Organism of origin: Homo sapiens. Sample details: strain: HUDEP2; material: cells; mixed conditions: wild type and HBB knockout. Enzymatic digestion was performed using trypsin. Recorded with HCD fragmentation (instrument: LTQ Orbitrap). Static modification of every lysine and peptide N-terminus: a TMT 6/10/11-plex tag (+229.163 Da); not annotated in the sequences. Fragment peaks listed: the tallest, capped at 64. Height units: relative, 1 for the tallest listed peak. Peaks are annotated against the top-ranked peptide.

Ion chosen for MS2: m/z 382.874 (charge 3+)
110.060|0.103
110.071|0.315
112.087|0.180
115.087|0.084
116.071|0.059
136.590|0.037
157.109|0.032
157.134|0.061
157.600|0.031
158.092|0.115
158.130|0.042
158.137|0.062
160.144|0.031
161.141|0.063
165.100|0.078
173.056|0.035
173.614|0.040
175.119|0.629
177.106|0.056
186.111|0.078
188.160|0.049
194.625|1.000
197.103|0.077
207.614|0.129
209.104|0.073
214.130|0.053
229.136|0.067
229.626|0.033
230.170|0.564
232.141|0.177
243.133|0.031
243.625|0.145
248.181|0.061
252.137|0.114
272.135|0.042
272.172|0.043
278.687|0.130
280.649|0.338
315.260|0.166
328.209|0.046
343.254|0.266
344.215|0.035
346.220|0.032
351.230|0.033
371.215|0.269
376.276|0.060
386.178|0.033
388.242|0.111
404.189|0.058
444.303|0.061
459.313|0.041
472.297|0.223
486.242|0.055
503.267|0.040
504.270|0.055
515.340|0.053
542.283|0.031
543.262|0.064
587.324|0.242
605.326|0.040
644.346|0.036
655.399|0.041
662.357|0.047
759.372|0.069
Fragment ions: 112.087 [imm(R-17)] | 157.109 [y1-18] | 157.600 [y2-17^2] | 158.092 [y1-17] | 173.056 [internal DG] | 175.119 [y1] | 186.111 [y3-17^2] | 194.625 [y3^2] | 214.130 [internal GR] | 230.170 [cleaved tag] | 243.625 [y4-17^2] | 252.137 [y4^2] | 272.135 [y5-17^2] | 280.649 [y5^2] | 315.260 [a1] | 343.254 [b1] | 371.215 [y3-17] | 386.178 [internal GN[Deamidated]GR] | 388.242 [y3] | 444.303 [a2] | 472.297 [b2] | 486.242 [y4-17] | 503.267 [y4] | 543.262 [y5-17] | 587.324 [b3] | 644.346 [b4] | 759.372 [b5]
Interpretation: IEDGN[Deamidated]GRR
Probability correct: 99%
Lower-ranked matches: none in contention
PTMs: deamidation on N5 | Formula: C43[13C]4H80N15[15N]O17 | Intensity explained: 67% | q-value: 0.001 | Source protein: Adaptin ear-binding coat-associated protein 2 (NECAP2, Q9NVZ3) | Residues: 95-102 | Taxon: Homo sapiens | Observed mass: 1145.600 Da | Stretches of unproven order: G6-R7